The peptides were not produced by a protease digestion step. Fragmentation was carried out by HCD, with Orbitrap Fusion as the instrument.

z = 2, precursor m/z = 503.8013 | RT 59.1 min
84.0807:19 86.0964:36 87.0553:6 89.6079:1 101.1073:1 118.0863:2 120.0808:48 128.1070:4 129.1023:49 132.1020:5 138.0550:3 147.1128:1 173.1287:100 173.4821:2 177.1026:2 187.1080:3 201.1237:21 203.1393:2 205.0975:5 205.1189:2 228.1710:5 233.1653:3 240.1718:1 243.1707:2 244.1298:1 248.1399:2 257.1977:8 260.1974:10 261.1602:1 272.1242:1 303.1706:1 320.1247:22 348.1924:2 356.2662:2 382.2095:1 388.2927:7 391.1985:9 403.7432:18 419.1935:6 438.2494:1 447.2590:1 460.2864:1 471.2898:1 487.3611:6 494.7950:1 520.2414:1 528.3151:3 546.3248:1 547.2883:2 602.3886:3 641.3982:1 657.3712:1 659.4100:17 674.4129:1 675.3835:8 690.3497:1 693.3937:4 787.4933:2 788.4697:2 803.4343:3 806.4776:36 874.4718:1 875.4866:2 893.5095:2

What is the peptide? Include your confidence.
SLFGDVKKL
Chance of being right: 0.99

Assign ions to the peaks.
132.1020 (y1), 260.1974 (y2), 388.2927 (y3), 487.3611 (y4), 602.3886 (y5), 659.4100 (y6), 806.4776 (y7), 403.7432 (y7^2), 460.2864 (y8^2), 201.1237 (b2), 348.1924 (b3), 520.2414 (b5), 438.2494 (b8^2), 243.1707 (y2-NH3), 641.3982 (y6-H2O), 788.4697 (y7-H2O), 173.1287 (a2), 494.7950 (precursor-H2O^2), 177.1026 (int FG-CO), 205.0975 (int FG), 228.1710 (int VK), 233.1653 (int LF-CO), 257.1977 (int KK), 261.1602 (int LF), 272.1242 (int GDV), 320.1247 (int FGD), 356.2662 (int VKK), 419.1935 (int FGDV), 471.2898 (int DVKK), 84.0807 (immonium K-NH3), 86.0964 (immonium L/I), 101.1073 (immonium K), 120.0808 (immonium F)

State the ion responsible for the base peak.
m/z 173.1287 is identified as a2, representing the first 2 residues (SL), charge 1+, minus CO.